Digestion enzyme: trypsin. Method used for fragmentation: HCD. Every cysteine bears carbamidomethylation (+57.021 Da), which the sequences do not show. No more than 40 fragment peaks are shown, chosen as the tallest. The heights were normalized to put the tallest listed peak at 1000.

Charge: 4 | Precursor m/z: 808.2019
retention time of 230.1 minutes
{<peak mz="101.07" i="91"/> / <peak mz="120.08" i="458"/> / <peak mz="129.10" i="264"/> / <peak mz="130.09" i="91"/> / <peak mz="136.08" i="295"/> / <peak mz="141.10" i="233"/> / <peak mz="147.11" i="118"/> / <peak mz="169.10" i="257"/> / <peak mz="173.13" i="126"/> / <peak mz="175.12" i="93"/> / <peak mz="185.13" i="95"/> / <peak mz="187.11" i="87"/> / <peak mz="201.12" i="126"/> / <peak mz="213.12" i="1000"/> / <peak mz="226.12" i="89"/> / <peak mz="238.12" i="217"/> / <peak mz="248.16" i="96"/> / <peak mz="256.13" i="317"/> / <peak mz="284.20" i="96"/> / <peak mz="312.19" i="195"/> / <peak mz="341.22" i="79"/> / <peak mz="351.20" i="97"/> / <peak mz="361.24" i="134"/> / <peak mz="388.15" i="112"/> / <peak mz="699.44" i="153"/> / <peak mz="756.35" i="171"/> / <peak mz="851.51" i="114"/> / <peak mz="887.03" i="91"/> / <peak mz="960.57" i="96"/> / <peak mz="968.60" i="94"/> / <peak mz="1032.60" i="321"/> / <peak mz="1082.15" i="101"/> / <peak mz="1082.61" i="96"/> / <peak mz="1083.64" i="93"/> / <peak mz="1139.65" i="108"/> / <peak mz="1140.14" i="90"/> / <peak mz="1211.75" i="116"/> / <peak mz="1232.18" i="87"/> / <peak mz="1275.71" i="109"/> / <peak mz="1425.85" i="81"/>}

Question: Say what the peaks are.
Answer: y1 +K = 147.11, y2 +T = 248.16, y3 +L = 361.24, y6 +PQI = 699.44, y9 +DRI = 1083.64, y10 +K = 1211.75, y12 +TI = 1425.85, y14(2+) +YL = 851.51, y15(2+) +A = 887.03, y16(2+) +F = 960.57, y18(2+) +GS = 1032.60, y19(2+) +V = 1082.15, y20(2+) +D = 1139.65, y22(2+) +GQ = 1232.18, y23(2+) +S = 1275.71, b2 +[Acetyl]-AV = 213.12, b3 +V = 312.19, y1-18 = 129.10, y1-17 = 130.09, y6-18(2+) = 341.22, a2 = 185.13, a3 = 284.20, PA-28 internal = 141.10, PA internal = 169.10, SL-28 internal = 173.13, SL internal = 201.12, PQ internal = 226.12, PAS-18 internal = 238.12, PAS internal = 256.13, SGQD internal = 388.15, Q immonium = 101.07, F immonium = 120.08, Y immonium = 136.08

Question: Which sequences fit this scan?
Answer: [Acetyl]-AVVPASLSGQDVGSFAYLTIKDRIPQILTK
Match probability: 99%

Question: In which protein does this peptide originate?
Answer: Damage-control phosphatase ARMT1 (ARMT1, Q9H993), residues 2 to 31.

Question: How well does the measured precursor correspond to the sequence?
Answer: Computed m/z 808.2012, giving +0.8 ppm error.

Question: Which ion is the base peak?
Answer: m/z 213.12 is due to b2, that is, the first 2 residues (AV), charge 1+.